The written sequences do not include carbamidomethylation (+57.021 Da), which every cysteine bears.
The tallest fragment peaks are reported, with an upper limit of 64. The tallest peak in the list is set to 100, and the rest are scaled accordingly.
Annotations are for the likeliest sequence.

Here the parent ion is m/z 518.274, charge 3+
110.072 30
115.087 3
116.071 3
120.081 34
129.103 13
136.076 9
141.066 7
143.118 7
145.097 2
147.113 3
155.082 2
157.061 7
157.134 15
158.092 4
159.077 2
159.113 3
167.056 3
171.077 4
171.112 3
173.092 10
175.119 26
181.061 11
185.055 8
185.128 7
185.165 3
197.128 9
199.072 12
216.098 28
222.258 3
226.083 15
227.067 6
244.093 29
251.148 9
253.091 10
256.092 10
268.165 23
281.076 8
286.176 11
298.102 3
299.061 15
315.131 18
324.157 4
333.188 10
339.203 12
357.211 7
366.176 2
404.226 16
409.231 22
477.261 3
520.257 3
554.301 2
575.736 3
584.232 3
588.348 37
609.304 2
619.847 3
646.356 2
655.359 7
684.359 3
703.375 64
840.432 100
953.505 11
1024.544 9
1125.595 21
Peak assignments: 175.119 y1 +R, 333.188 y3 +AS, 404.226 y4 +A, 588.348 y6 +AL, 703.375 y7 +D, 840.432 y8 +H, 953.505 y9 +I, 477.261 y9(2+), 1024.544 y10 +A, 1125.595 y11 +T, 619.847 y12(2+) +L, 655.359 y13(2+) +A, 244.093 b2 +NE, 315.131 b3 +A, 158.092 y1-NH3, 554.301 y11-H2O(2+), 646.356 y13-H2O(2+), 226.083 b2-H2O, 227.067 b2-NH3, 298.102 b3-NH3, 216.098 a2, 141.066 internal AS-H2O, 145.097 internal TA-CO, 155.082 internal TA-H2O, 157.134 internal AL-CO, 159.077 internal AS, 173.092 internal TA, 185.128 internal AL, 251.148 internal IH, 253.091 internal HD, 268.165 internal ALT-H2O, 286.176 internal ALT, 357.211 internal ALTA, 366.176 internal IHD, 110.072 H immonium
Proposed peptide: NEALTAIHDALAASR (prob. 0.99)
Formula: C65H109N21O23; Calculated monoisotopic mass: 1551.8005 Da; Observed mass: 1551.800 Da; Order taken from the database: N1-E2, A10-L11, A13-S14

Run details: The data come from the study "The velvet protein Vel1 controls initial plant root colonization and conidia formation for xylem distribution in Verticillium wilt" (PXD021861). The sample originates from Verticillium dahliae JR2. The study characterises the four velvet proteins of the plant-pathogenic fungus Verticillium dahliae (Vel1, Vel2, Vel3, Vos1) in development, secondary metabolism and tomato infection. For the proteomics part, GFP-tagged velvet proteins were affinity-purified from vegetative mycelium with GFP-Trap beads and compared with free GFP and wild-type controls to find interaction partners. Recorded for this sample: strain: JR2; material: mycelium; medium: potato dextrose medium; time: 72 h growth; extract: GFP-Trap affinity pull-down. Cleaved with trypsin. Run on Q Exactive HF. Fragment m/z values are singly charged equivalents where a charge could be assigned, and as recorded otherwise.